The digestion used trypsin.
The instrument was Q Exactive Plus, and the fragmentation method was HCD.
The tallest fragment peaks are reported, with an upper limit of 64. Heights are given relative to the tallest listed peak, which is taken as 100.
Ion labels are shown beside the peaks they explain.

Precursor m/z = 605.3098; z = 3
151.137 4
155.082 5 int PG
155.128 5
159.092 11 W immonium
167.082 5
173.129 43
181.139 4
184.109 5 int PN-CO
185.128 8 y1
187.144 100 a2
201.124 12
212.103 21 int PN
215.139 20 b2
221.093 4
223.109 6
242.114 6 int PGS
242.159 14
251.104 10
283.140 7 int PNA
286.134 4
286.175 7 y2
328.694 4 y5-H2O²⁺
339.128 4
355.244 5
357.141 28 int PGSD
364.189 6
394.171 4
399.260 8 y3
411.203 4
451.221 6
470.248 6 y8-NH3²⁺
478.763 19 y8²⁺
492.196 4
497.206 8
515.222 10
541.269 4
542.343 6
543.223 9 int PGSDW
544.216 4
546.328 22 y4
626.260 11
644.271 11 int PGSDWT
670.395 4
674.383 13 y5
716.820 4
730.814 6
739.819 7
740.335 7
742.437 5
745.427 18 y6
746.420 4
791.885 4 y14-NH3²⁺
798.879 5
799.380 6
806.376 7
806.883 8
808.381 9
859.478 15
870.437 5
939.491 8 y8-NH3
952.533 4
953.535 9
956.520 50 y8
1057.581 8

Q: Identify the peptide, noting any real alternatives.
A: TLPGSDWTPNAQFITR[Label:13C(6)15N(4)] - 99%